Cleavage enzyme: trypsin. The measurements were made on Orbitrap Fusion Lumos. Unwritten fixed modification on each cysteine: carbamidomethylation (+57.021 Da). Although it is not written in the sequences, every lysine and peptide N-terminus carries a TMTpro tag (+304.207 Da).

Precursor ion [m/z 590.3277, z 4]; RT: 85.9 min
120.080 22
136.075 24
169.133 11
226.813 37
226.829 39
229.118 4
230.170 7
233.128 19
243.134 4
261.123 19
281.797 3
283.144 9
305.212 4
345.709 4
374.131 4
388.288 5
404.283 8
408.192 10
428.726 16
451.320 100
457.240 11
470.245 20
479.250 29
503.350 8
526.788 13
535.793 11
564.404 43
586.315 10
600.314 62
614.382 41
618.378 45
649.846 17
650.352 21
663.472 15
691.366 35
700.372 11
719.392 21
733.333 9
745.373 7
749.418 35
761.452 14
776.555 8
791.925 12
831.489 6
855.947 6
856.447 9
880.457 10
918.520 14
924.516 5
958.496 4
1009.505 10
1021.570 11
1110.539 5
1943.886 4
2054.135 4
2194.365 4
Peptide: VVDMMETGSNDVLVIK (65%) / VVDMMETGSNDVIVIK (35%)
Observed mass: 2357.282 Da
What each peak is under the best match: 305.212 is intact tag, 374.131 is int(GSND), 404.283 is b1, 451.320 is y1, 503.350 is b2, 564.404 is y2, 618.378 is b3, 663.472 is y3, 749.418 is b4, 776.555 is y4, 880.457 is b5, 1009.505 is b6, 1110.539 is b7